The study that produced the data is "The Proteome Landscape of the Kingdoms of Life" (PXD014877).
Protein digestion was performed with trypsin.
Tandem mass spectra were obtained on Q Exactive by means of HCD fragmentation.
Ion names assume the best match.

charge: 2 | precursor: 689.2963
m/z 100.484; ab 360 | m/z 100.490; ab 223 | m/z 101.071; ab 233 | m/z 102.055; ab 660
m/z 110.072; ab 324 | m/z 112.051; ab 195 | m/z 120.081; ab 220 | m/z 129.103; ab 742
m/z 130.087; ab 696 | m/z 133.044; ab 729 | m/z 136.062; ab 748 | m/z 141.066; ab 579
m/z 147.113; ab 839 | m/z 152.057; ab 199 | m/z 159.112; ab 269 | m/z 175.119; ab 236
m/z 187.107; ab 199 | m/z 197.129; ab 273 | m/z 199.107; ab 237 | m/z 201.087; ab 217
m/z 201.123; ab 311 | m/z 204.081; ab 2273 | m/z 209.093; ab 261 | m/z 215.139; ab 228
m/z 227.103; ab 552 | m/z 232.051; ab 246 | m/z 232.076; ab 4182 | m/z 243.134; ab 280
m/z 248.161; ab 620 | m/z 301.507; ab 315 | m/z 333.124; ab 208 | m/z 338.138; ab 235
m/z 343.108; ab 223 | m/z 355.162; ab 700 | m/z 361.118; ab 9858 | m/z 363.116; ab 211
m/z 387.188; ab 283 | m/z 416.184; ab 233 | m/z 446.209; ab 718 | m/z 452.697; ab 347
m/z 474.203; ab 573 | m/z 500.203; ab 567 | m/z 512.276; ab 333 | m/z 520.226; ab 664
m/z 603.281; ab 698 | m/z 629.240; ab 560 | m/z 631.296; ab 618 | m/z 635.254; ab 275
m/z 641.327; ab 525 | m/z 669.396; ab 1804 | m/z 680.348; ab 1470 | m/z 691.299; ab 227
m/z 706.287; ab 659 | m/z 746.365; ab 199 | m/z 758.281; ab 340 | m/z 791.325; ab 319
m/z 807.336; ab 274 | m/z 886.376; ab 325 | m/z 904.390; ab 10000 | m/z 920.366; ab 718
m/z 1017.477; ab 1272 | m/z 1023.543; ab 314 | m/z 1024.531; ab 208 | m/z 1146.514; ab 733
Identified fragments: 102.055: immonium E, 129.103: y1-H2O, 130.087: y1-NH3, 133.044: a1, 147.113: y1, 199.107: int(PT), 201.087: int(AE), 204.081: a2, 215.139: int(EI-CO), 232.076: b2, 243.134: int(EI), 333.124: a3, 343.108: b3-H2O, 361.118: b3, 387.188: y3-H2O, 446.209: a4, 452.697: y8(2+), 474.203: b4, 500.203: int(PTADD), 520.226: y4, 629.240: int(PTADDE), 635.254: y5, 706.287: y6, 807.336: y7, 886.376: y8-H2O, 904.390: y8, 1017.477: y9, 1146.514: y10
Interpretation: C[Carbamidomethyl]AEIPTADDEEK
Confidence: near certain, 99%
Alternatives: nothing close
Theoretical neutral mass: 1376.5766 Da | Precursor error: +1.1 ppm | Matched intensity: 71% | Observed mass: 1376.578 Da | Order not fixed by the main ion series: C1-A2, D9-E11